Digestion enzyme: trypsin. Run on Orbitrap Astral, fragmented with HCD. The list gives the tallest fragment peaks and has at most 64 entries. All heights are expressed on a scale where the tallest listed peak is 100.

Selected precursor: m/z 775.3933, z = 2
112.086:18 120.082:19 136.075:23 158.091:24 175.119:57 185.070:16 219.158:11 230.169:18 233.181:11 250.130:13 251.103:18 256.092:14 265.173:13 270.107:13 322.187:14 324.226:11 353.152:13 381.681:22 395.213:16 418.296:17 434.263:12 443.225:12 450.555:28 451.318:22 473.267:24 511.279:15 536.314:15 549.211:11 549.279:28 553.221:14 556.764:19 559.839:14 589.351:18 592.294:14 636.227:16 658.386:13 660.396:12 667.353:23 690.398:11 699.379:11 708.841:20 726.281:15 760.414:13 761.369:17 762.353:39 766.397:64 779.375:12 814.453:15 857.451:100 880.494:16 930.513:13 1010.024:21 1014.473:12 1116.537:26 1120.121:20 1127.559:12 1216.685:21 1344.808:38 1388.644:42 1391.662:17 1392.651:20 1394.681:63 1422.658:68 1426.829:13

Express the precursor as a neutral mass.
Using (m/z − 1.00728) × 2, the mass is 1548.772 Da.

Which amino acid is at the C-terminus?
R, that is, arginine.

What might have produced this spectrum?
[TMTpro]-EGSDSYAITFR (confidence 0.99)

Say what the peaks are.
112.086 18 imm. R-NH3
120.082 19 imm. F
136.075 23 imm. Y
158.091 24 y1-NH3
175.119 57 y1
185.070 16 n/a
219.158 11 n/a
230.169 18 n/a
233.181 11 n/a
250.130 13 n/a
251.103 18 n/a
256.092 14 n/a
265.173 13 n/a
270.107 13 n/a
322.187 14 y2
324.226 11 n/a
353.152 13 n/a
381.681 22 n/a
395.213 16 n/a
418.296 17 n/a
434.263 12 b1
443.225 12 n/a
450.555 28 n/a
451.318 22 n/a
473.267 24 b2-H2O
511.279 15 n/a
536.314 15 y4
549.211 11 n/a
549.279 28 n/a
553.221 14 n/a
556.764 19 n/a
559.839 14 n/a
589.351 18 y5-H2O
592.294 14 n/a
636.227 16 n/a
658.386 13 n/a
660.396 12 n/a
667.353 23 n/a
690.398 11 n/a
699.379 11 n/a
708.841 20 n/a
726.281 15 n/a
760.414 13 n/a
761.369 17 n/a
762.353 39 b5-H2O
766.397 64 p-H2O^2+
779.375 12 n/a
814.453 15 n/a
857.451 100 y7
880.494 16 n/a
930.513 13 n/a
1010.024 21 n/a
1014.473 12 b7
1116.537 26 y10
1120.121 20 n/a
1127.559 12 b8
1216.685 21 n/a
1344.808 38 n/a
1388.644 42 n/a
1391.662 17 n/a
1392.651 20 n/a
1394.681 63 n/a
1422.658 68 n/a
1426.829 13 n/a

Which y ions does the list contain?
y1, y2, y4, y7 and y10.

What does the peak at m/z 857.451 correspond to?
m/z: 857.451 | Ion: y7 | Description: the last 7 residues (SYAITFR), charge 1+

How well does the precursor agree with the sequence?
By calculation the m/z is 775.3945, which means an error of -1.6 ppm.